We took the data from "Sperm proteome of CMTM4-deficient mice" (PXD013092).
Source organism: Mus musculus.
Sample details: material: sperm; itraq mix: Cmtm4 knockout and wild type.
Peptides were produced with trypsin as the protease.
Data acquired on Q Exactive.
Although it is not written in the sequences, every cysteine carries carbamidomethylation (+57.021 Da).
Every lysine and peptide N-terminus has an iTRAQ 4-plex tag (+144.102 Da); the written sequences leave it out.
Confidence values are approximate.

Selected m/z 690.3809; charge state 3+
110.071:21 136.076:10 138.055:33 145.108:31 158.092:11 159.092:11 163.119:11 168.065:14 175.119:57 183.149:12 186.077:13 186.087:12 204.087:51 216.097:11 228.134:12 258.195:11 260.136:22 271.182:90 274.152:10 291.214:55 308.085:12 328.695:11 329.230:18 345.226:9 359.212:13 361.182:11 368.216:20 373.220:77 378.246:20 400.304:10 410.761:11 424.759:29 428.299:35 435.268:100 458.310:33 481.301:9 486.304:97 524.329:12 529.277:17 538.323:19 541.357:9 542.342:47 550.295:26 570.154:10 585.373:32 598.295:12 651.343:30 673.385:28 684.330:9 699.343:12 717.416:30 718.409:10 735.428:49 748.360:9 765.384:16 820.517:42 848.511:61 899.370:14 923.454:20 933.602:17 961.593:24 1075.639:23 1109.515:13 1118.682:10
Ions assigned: 291.21 (y1 +K), 378.25 (y2 +S), 435.27 (y3 +G), 550.30 (y4 +D), 651.34 (y5 +T), 765.38 (y6 +N), 923.45 (y8 +GT), 735.43 (b5), 368.22 (b5²⁺), 848.51 (b6 +I), 424.76 (b6²⁺), 961.59 (b7 +L), 481.30 (b7²⁺), 1075.64 (b8 +N), 538.32 (b8²⁺), 748.36 (y6-NH3), 717.42 (b5-H2O), 359.21 (b5-H2O²⁺), 820.52 (a6), 933.60 (a7), 136.08 (Y immonium), 145.11 (cleaved tag)
Suggested sequence: RVYATILNAGTNTDGSK
Assignment confidence: 0.99
Chemical formula: C83[13C]6H149N25[15N]2O29
Calculated monoisotopic mass: 2068.1157 Da
Precursor mass error: +2.5 ppm
Intensity explained: 40%
Cleavages seen: 11 of 16
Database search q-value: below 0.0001
Protein's organism: Mus musculus
Measured neutral mass: 2068.121 Da